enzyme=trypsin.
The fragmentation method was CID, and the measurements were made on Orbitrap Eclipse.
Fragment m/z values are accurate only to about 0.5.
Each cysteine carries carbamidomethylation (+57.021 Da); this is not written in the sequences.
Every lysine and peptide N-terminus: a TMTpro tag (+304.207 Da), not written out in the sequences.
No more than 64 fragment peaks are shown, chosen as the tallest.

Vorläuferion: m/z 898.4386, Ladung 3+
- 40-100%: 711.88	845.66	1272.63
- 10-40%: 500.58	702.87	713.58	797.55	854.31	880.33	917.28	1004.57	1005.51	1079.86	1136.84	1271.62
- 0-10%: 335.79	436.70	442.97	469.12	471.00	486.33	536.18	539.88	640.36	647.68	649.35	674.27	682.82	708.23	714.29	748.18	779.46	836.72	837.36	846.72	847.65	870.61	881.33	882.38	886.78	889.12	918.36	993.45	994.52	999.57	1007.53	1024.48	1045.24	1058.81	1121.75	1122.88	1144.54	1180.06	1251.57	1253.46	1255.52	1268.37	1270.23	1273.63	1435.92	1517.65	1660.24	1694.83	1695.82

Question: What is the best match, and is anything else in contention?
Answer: GTHNGNNPPTQPGLSPNGLNSGQM (confidence 99%)

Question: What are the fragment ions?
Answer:
| m/z | ion |
|---|---|
| 500.58 | b7++ |
| 536.18 | y5 |
| 649.35 | y6 |
| 702.87 | b11-H2O++ |
| 711.88 | b11++ |
| 714.29 | b4 |
| 845.66 | b14++ |
| 880.33 | b15-H2O++ or b15-NH3++ |
| 889.12 | b15++ |
| 917.28 | y9 |
| 918.36 | y9 isotope |
| 994.52 | b17++ |
| 999.57 | b7 |
| 1004.57 | y10 |
| 1079.86 | b19++ |
| 1136.84 | b20++ |
| 1180.06 | b21++ |
| 1271.62 | y13 |
| 1272.63 | b23++ |
| 1694.83 | y17 |
| 1695.82 | y17 isotope |